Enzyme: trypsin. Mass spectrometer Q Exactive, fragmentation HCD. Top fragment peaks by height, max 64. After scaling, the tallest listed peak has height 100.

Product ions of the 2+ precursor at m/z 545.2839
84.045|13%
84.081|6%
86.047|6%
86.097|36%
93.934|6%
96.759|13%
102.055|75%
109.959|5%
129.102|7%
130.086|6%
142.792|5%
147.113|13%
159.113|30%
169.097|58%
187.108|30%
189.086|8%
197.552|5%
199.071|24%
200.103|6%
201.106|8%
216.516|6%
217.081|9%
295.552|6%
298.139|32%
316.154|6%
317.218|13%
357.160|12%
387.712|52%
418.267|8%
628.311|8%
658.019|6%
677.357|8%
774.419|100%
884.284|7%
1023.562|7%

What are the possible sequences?
VSEPMQTGIK
ID confidence: firm, 99%
Other possibilities: none

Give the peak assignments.
84.045: immonium E-H2O
84.081: immonium K-NH3
86.097: immonium L/I
102.055: immonium E
129.102: y1-H2O
130.086: y1-NH3
147.113: y1
159.113: a2
169.097: b2-H2O
187.108: b2
189.086: internal SE-CO
199.071: internal SE-H2O
217.081: internal SE
298.139: b3-H2O
316.154: b3
317.218: y3
357.160: internal PMQ
387.712: y7++
418.267: y4
628.311: internal PMQTGI
774.419: y7

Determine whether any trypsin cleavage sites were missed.
No site was missed.